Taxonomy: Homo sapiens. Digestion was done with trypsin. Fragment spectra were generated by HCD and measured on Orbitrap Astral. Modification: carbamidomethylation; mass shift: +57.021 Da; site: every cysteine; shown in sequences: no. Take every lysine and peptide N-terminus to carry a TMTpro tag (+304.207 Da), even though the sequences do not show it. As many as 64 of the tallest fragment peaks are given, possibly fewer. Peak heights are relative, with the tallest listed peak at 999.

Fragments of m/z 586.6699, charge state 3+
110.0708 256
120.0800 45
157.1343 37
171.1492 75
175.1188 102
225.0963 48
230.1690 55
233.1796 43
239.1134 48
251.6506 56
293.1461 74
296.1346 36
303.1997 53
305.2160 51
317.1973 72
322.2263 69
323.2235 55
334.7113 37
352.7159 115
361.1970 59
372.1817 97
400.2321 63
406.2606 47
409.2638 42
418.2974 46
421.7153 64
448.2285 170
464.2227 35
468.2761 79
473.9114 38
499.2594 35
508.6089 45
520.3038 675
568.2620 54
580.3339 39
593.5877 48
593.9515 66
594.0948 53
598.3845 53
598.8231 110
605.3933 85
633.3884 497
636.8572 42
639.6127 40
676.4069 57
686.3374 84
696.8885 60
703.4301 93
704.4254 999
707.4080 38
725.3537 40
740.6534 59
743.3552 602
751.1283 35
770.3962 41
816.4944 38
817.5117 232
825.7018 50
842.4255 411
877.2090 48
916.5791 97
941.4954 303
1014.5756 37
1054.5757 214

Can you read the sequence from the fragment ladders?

Precursor m/z 586.6699, charge 3+, neutral mass 1756.988 Da.

y ladder (C-terminus first), start = water + proton (19.018):
y1 175.1188: +156.1010 = R
y2 361.1970: +186.0782 = W
y3 448.2285: +87.0315 = S
y5 686.3374: +238.1089 = possibly H + T (order not shown)
y6 743.3552: +57.0178 = G
y7 842.4255: +99.0703 = V
y8 941.4954: +99.0699 = V
y9 1054.5757: +113.0803 = L/I
Mass difference, last y ion to MH+: 703.42 = an open gap

With a proton (1.007) as the starting point, the b ladder from the N-terminus reads:
b1 406.2606: +405.2533 = T with the terminal +304.21
b2 520.3038: +114.0432 = N
b3 633.3884: +113.0846 = L/I
b4 704.4254: +71.0370 = A
b5 817.5117: +113.0863 = L/I
b6 916.5791: +99.0674 = V

What the steps support is TNLALVVG[238.1089 Da]SWR; they leave the rest open. L stands for leucine or isoleucine, which have the same mass.

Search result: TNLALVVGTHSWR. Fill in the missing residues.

The gap of 238.1089 is TH, calculated 238.107.
Whole peptide: calculated 1756.991 Da, measured 1756.988.

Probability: 99%
Explained peaks: 704.4254 [b4]; 520.3038 [b2]; 743.3552 [y6]; 633.3884 [b3]; 842.4255 [y7]; 941.4954 [y8]; 110.0708 [immonium H]; 817.5117 [b5]; 1054.5757 [y9]; 448.2285 [y3]; 175.1188 [y1]; 916.5791 [b6]; 372.1817 [y6 2+]; 605.3933 [a3]; 686.3374 [y5]; 293.1461 [y4 2+]; 421.7153 [y7 2+]; 361.1970 [y2]; 568.2620 [y4-NH3]; 305.2160 [cleaved tag]; 225.0963 [internal HS]; 239.1134 [internal TH]; 406.2606 [b1]; 725.3537 [y6-H2O]; 296.1346 [internal GTH]